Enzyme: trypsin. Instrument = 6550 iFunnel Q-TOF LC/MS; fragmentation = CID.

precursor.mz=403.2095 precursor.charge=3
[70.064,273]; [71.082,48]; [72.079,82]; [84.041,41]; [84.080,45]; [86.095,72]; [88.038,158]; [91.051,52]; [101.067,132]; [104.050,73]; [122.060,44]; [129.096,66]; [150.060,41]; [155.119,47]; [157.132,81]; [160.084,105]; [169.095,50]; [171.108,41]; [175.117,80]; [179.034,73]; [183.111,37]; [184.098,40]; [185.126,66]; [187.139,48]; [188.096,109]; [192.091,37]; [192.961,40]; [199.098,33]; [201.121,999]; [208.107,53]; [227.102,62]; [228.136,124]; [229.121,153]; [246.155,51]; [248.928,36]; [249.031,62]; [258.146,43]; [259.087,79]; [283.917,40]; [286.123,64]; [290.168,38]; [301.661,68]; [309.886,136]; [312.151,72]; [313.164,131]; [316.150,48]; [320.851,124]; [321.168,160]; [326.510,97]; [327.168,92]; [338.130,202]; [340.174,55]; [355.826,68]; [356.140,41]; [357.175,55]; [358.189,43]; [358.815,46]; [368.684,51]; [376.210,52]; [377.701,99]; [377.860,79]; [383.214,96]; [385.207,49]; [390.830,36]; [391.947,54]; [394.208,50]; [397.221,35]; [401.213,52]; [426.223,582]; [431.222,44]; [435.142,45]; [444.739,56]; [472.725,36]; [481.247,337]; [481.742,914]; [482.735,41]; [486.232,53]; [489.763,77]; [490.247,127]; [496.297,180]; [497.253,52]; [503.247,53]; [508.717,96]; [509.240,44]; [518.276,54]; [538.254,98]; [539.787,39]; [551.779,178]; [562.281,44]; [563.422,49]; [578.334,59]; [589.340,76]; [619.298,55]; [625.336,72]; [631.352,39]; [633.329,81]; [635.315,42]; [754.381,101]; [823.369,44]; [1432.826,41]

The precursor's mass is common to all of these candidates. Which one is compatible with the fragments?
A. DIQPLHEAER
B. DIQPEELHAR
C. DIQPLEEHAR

DIQPEELHAR (B). Count the b and y ions that match: 7 for A, 12 for B and 10 for C.

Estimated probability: 0.99
Interpreted peaks: 70.06 [P immonium] | 86.10 [L/I immonium] | 88.04 [a1] | 175.12 [y1] | 201.12 [a2] | 227.10 [internal PE] | 229.12 [b2] | 246.16 [y2] | 327.17 [y8+++] | 357.18 [b3] | 368.68 [y6-H2O++] | 377.70 [y6++] | 383.21 [y3] | 426.22 [y7++] | 472.73 [b8-H2O++] | 481.25 [y8-H2O++] | 481.74 [b8++] | 490.25 [y8++] | 496.30 [y4] | 625.34 [y5] | 754.38 [y6]